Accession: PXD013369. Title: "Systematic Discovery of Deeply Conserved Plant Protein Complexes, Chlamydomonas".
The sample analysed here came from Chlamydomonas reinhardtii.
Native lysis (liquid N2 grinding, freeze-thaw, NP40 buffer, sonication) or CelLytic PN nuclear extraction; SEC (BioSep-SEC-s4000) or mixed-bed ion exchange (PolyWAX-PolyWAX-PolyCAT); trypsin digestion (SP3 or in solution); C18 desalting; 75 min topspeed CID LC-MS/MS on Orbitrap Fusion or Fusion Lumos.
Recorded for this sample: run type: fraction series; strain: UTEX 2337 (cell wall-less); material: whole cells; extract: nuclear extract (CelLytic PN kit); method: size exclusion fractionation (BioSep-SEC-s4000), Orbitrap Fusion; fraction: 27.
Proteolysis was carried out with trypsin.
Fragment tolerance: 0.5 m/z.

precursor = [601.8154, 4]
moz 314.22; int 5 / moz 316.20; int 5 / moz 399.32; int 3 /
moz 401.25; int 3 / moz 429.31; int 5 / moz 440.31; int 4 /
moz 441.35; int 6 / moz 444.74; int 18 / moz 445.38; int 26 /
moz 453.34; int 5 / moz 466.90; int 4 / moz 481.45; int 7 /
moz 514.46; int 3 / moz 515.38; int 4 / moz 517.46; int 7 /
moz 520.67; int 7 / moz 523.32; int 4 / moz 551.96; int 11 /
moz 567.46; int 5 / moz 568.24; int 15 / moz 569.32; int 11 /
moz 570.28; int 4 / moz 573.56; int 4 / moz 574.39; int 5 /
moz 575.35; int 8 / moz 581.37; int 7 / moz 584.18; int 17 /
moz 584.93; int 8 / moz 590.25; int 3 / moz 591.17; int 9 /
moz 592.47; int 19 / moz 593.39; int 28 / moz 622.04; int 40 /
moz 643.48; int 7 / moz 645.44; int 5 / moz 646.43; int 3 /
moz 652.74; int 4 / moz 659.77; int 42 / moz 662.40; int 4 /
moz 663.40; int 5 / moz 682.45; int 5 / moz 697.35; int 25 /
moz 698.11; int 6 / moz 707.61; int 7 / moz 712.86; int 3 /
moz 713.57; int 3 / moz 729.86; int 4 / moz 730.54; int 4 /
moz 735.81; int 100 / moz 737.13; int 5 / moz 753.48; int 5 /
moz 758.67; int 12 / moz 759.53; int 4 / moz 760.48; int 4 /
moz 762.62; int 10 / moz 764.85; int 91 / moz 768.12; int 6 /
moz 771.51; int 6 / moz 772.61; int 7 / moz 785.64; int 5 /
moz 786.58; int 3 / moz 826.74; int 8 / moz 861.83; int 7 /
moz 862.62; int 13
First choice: ISDLIYRPHEEAVQALEQHR (secure, 99%)
Precursor error: +1.2 ppm
Share of listed intensity explained: 48%
Bonds covered: 9 of 19
From protein: Uncharacterized protein (CHLRE_06g268450v5, A0A2K3DN52)
Residues: 619-638
Peaks accounted for: {"b3": 316.20, "b4": 429.31, "y3": 440.31, "b15^3+": 575.35, "y10^2+": 591.17, "y15^3+": 622.04, "y16^3+": 659.77, "y5": 682.45, "y17^3+": 697.35, "y18^3+": 735.81, "b13^2+": 762.62, "y19^3+": 764.85}